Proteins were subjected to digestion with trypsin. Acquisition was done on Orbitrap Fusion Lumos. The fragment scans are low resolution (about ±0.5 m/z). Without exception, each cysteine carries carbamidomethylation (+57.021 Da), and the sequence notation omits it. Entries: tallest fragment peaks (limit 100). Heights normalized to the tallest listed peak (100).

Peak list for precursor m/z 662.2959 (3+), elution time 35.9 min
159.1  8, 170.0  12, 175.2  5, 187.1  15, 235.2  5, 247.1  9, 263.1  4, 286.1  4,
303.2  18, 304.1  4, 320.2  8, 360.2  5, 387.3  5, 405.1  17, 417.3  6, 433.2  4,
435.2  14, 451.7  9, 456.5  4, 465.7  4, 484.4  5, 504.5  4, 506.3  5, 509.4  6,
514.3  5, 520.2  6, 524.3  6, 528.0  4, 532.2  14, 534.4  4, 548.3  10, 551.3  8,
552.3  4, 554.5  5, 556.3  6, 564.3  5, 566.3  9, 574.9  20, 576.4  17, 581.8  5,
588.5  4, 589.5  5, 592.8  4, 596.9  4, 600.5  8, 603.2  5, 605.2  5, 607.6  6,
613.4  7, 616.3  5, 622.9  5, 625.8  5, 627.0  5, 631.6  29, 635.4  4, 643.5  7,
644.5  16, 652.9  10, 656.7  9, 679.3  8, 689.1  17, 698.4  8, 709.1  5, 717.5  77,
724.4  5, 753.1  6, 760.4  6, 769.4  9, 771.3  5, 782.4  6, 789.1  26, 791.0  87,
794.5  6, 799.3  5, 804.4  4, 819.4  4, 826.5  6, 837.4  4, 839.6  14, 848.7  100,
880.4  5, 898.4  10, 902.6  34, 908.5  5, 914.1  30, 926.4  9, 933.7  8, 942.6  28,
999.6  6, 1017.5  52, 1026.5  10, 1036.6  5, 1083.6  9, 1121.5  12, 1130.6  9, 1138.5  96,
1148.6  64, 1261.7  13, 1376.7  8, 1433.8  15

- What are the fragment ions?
  y1 +R 175.2; y2 +K 303.2; y4 +ND 532.2; y7 +LEQ 902.6; y8 +D 1017.5; y8^2 509.4; y9 +M 1148.6; y9^2 574.9; y10 +I 1261.7; y10^2 631.6; y11 +D 1376.7; y11^2 689.1; y12 +G 1433.8; y12^2 717.5; y13^2 +F 791.0; y14^2 +D 848.7; y15^2 +M 914.1; y16^2 +G 942.6; b2 +TG 159.1; b4 +MD 405.1; b7 +FGD 724.4; b8 +I 837.4; b10 +MD 1083.6; y4-H2O 514.3; y9-H2O 1130.6; y14-H2O^2 839.6

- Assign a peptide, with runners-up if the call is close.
  TGMDFGDIMDLEQNDKR
Est. probability: 0.99

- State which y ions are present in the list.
  y1, y2, y4, y7, y8, y9, y10, y11, y12, y13, y14, y15 and y16.

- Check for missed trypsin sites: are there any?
  1: after K16.

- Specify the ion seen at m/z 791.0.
  The peak at m/z 791.0 comes from y13^2, that is, the last 13 residues (FGDIMDLEQNDKR), charge 2+.

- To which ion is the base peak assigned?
  What appears at m/z 848.7 is y14^2, namely the last 14 residues (DFGDIMDLEQNDKR), charge 2+.